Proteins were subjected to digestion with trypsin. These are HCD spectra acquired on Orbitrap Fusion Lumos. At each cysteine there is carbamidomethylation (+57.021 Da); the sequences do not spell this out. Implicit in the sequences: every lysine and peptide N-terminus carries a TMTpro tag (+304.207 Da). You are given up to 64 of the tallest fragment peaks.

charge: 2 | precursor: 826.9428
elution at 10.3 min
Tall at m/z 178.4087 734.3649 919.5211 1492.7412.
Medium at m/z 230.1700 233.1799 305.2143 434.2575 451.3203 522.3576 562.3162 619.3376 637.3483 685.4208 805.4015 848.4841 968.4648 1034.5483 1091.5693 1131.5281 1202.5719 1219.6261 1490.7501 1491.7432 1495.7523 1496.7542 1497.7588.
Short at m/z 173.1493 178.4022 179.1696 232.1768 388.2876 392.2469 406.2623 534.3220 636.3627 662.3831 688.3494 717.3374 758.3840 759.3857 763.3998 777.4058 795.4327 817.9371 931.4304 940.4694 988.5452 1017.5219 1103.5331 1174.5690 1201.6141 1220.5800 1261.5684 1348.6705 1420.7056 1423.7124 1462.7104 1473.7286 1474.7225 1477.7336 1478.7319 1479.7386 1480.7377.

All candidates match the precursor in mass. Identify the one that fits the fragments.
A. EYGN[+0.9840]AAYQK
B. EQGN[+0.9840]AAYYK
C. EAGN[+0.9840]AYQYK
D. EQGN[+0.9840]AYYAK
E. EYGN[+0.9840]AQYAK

EQGN[+0.9840]AYYAK, candidate D. A count of matched b and y ions gives 4 for A, 12 for B, 6 for C, 16 for D and 8 for E.

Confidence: very strong, 99%
Ion assignments: b4 (734.36); y5 (919.52); y1 (451.32); b1 (434.26); b5 (805.40); y2 (522.36); b6 (968.46); y4 (848.48); y3 (685.42); b7 (1131.53); b2 (562.32); b8 (1202.57); y7 (1091.57); b3 (619.34); y6 (1034.55); y8 (1219.63); whole tag (305.21); a7 (1103.53); a6 (940.47); p-H2O^2+ (817.94); a1 (406.26); a2 (534.32); a5 (777.41); a8 (1174.57); y6-NH3 (1017.52); b4-NH3 (717.34)